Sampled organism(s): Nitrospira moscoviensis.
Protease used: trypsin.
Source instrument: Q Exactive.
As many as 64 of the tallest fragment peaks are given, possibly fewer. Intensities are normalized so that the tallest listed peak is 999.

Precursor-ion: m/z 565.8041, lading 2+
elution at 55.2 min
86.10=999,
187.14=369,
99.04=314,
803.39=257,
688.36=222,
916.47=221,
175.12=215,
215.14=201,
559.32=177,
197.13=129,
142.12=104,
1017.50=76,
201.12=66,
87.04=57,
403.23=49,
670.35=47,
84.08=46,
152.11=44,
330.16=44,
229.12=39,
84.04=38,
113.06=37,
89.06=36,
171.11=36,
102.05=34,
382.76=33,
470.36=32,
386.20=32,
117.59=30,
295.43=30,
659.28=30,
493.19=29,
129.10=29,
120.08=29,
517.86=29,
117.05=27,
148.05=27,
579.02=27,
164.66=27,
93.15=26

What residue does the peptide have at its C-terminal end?
Residue: arginine (R).

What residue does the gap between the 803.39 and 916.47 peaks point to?
A gap of 113.08 fits leucine or isoleucine (L/I), residue mass 113.08.

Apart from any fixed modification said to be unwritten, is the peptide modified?
Modifications to report: none.

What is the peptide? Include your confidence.
ITLDEGVLDR
How sure: high
Other candidates: nothing close

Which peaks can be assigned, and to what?
175.12 → y1
403.23 → y3
559.32 → y5
688.36 → y6
803.39 → y7
916.47 → y8
215.14 → b2
386.20 → y3-17
670.35 → y6-18
197.13 → b2-18
187.14 → a2
201.12 → int(LD-28)
229.12 → int(LD)
330.16 → int(TLD)
84.04 → E-18 immonium
86.10 → L/I immonium
102.05 → E immonium

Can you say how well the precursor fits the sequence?
Theory gives m/z 565.8062; the error is then -3.8 ppm.